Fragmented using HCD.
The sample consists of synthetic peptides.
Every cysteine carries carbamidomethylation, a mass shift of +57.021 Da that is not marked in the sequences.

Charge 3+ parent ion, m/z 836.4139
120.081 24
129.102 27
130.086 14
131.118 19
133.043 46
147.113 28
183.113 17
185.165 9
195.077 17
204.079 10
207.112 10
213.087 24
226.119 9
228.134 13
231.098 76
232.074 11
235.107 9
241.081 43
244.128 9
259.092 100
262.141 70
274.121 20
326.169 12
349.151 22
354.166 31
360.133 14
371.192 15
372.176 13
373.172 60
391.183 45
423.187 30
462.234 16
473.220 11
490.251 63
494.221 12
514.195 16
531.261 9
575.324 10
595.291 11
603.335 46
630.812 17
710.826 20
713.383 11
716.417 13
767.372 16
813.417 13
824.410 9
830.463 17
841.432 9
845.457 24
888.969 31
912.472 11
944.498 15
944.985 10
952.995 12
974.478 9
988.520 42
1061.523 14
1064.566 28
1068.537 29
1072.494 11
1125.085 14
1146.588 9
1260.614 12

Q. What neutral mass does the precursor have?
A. The neutral mass is 2506.220 Da, from (m/z − 1.00728) × 3.

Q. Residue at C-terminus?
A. Lysine [K].

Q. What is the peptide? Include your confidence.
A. EELCAQSPRCLVSFNILVEDK (prob. 0.99)

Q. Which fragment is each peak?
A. 259.092 b2 | 231.098 a2 | 262.141 y2 | 490.251 y4 | 373.172 y3-H2O | 133.043 C(cam) immonium | 603.335 y5 | 391.183 y3 | 241.081 b2-H2O | 988.520 y17 2+ | 354.166 b3-H2O | 888.969 y15 2+ | 1068.537 y18 2+ | 147.113 y1 | 1064.566 y9 | 129.102 y1-H2O | 120.081 F immonium | 845.457 y14 2+ | 349.151 int SFN | 274.121 int LC | 830.463 y7 | 514.195 b4-H2O | 462.234 int SFNI | 944.498 y16-NH3 2+ | 360.133 int CAQ | 130.086 y1-NH3 | 1125.085 y19 2+ | 716.417 y6 | 372.176 b3 | 228.134 int NI | 952.995 y16 2+ | 473.220 y4-NH3 | 232.074 int CA | 207.112 int SF-CO | 204.079 int CA-CO | 244.128 y2-H2O | 235.107 int SF